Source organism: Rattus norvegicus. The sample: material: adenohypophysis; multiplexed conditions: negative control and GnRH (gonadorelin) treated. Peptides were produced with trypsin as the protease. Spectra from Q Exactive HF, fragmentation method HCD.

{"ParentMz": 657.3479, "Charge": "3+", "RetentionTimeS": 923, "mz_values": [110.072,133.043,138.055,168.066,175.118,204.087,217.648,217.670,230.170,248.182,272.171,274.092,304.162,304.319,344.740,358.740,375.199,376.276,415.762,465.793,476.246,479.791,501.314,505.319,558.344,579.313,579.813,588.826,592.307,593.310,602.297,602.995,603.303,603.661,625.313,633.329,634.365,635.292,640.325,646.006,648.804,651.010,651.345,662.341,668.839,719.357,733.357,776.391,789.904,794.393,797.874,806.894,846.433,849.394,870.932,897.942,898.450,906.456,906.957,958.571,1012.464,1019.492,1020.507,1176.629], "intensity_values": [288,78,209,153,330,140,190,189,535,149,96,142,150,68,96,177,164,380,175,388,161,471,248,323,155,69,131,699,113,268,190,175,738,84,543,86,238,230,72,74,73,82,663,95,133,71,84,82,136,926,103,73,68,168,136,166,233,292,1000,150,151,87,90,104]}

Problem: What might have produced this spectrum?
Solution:
1. [+229.1629]-K[+229.1629]ENQW[+31.9898]C[+57.0215]EEK[+229.1629] (prob. 0.90)

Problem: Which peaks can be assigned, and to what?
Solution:
  133.043 imm C(cam)
  230.170 whole tag
  358.740 b2++
  376.276 y1
  415.762 b3++
  479.791 b4++
  505.319 y2
  579.813 b5-H2O++
  588.826 b5++
  634.365 y3
  651.345 precursor-H2O+++
  668.839 b6++
  733.357 b7++
  794.393 y4
  958.571 b4
  1012.464 y5

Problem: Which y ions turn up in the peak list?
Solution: y1, y2, y3, y4 and y5.

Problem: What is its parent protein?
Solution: S-phase kinase-associated protein 1 (Skp1, Q6PEC4), residues 155 to 163.

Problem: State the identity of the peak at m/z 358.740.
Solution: The identity of the m/z 358.740 peak is b2++: the first 2 residues (KE), charge 2+.